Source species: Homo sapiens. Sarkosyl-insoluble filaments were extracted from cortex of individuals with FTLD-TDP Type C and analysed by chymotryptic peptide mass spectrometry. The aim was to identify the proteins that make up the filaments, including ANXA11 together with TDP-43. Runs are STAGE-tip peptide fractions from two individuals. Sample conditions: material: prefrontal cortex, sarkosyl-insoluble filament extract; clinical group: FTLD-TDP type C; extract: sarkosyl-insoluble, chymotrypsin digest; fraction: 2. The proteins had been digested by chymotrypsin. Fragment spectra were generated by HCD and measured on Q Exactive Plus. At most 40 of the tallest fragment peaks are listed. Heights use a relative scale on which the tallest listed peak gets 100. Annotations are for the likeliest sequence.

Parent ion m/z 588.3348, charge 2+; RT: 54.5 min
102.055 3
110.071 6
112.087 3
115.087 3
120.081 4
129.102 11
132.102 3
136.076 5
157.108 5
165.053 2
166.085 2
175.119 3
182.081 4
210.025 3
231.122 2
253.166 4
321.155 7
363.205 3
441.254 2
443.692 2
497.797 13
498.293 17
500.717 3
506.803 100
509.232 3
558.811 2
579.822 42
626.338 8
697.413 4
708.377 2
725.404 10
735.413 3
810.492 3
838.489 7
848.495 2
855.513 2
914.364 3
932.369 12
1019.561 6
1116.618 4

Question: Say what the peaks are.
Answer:
ion	m/z
y1	182.081
y6	735.413
y7	848.495
y9	1019.561
b4	441.254
b6	626.338
b7	725.404
b7(2+)	363.205
b8	838.489
b9(2+)	497.797
y2-NH3	321.155
b7-NH3	708.377
a7	697.413
a8	810.492
parent-NH3(2+)	579.822
imm. R-NH3	112.087
imm. Y	136.076

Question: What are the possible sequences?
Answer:
1) RGNLANVIRY, probability 99%

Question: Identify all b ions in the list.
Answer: b4, b6, b7, b8 and b9.

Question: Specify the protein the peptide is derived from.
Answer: ADP/ATP translocase 1 (SLC25A4, P12235), residues 72 to 81; it is shared, with other genes numbering 3.

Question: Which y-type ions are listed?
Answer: y1, y6, y7 and y9.